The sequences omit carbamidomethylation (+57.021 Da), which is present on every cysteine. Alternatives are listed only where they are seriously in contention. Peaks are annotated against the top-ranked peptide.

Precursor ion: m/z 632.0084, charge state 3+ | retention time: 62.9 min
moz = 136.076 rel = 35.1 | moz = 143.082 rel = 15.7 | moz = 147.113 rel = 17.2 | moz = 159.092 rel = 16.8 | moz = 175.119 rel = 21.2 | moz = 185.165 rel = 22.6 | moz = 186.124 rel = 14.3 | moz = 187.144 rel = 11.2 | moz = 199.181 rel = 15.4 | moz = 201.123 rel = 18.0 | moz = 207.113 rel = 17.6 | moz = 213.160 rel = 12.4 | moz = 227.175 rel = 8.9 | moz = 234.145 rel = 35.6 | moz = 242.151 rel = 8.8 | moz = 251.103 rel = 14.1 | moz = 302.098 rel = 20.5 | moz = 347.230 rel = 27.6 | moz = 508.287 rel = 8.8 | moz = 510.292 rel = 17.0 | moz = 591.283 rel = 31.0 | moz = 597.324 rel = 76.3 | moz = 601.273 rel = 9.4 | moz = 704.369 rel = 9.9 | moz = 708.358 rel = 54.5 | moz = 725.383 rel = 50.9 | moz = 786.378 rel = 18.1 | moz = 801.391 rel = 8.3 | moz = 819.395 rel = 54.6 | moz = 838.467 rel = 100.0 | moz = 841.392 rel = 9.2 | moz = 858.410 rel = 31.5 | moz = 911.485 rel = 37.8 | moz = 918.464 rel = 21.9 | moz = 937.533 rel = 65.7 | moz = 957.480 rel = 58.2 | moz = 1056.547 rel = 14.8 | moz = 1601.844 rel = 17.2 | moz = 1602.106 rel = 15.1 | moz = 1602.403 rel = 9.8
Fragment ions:
* 147.113 = y1
* 234.145 = y2
* 347.230 = y3
* 510.292 = y4
* 597.324 = y5
* 725.383 = y6
* 838.467 = y7
* 937.533 = y8
* 186.124 = b2
* 601.273 = b5
* 801.391 = b7
* 858.410 = b8
* 957.480 = b9
* 1056.547 = b10
* 708.358 = y6-NH3
* 841.392 = b8-NH3
* 185.165 = internal VL-CO
* 201.123 = internal LS
* 213.160 = internal VL
* 242.151 = internal LQ
* 251.103 = internal SY
* 136.076 = imm(Y)
* 159.092 = imm(W)
Call: GKNWDLSGVVLQSYLSK
Match probability: 0.99
Mods: none; Precursor error: +2.0 ppm; Explained intensity: 68%; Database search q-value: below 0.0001; Protein match: Glycogen debranching enzyme (A0A3Q0KC14); Species: Schistosoma mansoni; Order not shown by the fragments: G1-K2, N3-D5, L6-S7

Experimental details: The sample was prepared from Schistosoma mansoni. Sample details: material: esophageal fragment; time: adult, 45 days after mouse infection. Enzymatic digestion was performed using trypsin.